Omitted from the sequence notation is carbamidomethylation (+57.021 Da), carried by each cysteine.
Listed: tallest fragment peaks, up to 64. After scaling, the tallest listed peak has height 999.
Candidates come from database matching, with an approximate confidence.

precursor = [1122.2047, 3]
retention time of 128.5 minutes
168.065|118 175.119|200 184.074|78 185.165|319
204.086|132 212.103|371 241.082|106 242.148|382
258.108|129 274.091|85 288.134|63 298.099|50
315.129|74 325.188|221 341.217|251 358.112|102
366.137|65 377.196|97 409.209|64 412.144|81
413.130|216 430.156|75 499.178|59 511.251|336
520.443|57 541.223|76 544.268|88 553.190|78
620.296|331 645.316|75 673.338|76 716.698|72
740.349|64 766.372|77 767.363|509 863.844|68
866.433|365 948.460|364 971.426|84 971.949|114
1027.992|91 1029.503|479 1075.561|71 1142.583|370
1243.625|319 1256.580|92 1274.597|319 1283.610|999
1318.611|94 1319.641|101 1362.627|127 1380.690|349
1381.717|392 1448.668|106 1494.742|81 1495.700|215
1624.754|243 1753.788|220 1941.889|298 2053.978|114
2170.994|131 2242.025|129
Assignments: 767.36 [y_6], 1029.50 [y_8], 242.15 [int(LQ)], 212.10 [int(PN)], 1142.58 [y_9], 866.43 [y_7], 1380.69 [y_11], 511.25 [int(PNIAD)], 620.30 [y_5], 185.17 [a_2], 1274.60 [y_22-NH3²⁺], 1243.63 [y_10], 1941.89 [y_16], 341.22 [b_3], 1624.75 [y_13], 325.19 [int(PNI)], 1753.79 [y_14], 1495.70 [y_12], 175.12 [y_1], 258.11 [int(QE)], 377.20 [y_3], 1318.61 [y_23²⁺], 1027.99 [y_17²⁺], 971.43 [y_16²⁺], 430.16 [int(QEGD)], 315.13 [int(QEG)]
First choice: VLQEGDSAPNIADLSTEEN(+0.98)HTLYVFGWMAR (almost certain, 98%)
Precursor error: +6.1 ppm | Share of listed intensity explained: 59% | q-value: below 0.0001 | Protein: Protein LEG1 homolog (LOC106607754, A0A1S3S853) | Residues: 274-303 | Organism: Salmo salar | Neutral mass: 3363.592 Da | Order taken from the database: V1-Q3, E4-S7, A8-D13, S15-T16, G26-W27, M28-A29

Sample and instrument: The material is from Salmo salar. Sample details: material: blood plasma. The peptides result from digestion with trypsin. The instrument used was Q Exactive.